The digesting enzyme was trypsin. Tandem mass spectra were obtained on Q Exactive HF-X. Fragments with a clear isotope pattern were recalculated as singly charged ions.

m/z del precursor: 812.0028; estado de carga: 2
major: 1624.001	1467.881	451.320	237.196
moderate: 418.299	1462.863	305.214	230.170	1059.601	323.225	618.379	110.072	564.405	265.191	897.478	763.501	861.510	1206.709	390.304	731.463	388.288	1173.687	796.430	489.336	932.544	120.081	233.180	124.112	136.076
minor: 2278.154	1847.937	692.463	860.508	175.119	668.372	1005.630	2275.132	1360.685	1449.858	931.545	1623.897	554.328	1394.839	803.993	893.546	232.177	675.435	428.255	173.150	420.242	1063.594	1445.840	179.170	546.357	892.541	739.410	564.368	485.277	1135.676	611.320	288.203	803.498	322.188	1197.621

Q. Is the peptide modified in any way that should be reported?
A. Yes. The peptide carries the following: a TMTpro tag on the N-terminus and a TMTpro tag on K9.

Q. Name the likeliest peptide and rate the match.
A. [TMTpro]-LAELEAQLK[TMTpro] - 99%

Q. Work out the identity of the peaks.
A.
451.32	y1
418.30	b1
305.21	whole tag
1059.60	b7
618.38	b3
564.41	y2
763.50	y4
390.30	a1
731.46	b4
489.34	b2
692.46	y3
860.51	b5
1005.63	y6
931.55	b6
675.44	y3-NH3
892.54	y5